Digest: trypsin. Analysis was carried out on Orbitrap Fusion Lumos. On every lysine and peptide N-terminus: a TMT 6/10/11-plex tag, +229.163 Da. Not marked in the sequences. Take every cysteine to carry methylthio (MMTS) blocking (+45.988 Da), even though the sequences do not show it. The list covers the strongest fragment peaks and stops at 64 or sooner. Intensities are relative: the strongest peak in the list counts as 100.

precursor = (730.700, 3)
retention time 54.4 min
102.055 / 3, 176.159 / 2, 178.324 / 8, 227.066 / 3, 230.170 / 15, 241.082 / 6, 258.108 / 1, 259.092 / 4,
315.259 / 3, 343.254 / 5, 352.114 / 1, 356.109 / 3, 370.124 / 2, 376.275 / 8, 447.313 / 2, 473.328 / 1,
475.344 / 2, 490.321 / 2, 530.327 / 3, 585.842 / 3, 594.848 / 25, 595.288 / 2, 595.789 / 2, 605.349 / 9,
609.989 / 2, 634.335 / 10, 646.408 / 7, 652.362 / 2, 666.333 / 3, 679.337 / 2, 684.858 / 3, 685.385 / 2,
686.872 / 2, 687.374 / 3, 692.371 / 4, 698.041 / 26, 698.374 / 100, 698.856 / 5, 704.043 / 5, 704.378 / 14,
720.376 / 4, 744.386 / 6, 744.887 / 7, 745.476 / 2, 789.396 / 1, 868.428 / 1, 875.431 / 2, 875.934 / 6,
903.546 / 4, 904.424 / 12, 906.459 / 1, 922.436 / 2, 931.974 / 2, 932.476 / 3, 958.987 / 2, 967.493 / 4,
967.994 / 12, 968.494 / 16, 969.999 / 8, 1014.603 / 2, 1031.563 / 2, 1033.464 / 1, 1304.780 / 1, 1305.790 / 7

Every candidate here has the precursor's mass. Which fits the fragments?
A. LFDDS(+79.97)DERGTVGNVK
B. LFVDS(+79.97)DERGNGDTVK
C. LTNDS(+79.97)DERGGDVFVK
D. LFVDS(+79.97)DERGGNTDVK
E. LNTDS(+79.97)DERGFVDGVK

A fits best.

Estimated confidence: 0.99
Peak assignments: {"p-H3PO4 3+": 698.04, "y9 2+": 594.85, "whole tag": 230.17, "b6-H3PO4": 904.42, "b3": 605.35, "y1": 376.28, "y4": 646.41, "y12-H3PO4 2+ iso1": 744.89, "y12-H3PO4 2+": 744.39, "b1": 343.25, "b4": 720.38, "y7": 903.55, "a1": 315.26, "y11-H3PO4 2+ iso1": 687.37, "y8 2+": 530.33, "immonium E": 102.06, "y9-H2O 2+": 585.84, "y14-H3PO4 2+": 875.43, "y2": 475.34, "b2": 490.32, "y11-H3PO4 2+": 686.87, "y10 2+": 652.36, "y5": 745.48, "b8-H3PO4 2+ iso1": 595.79, "b8-H3PO4 2+": 595.29, "b7-H3PO4": 1033.46, "b5-H3PO4": 789.40}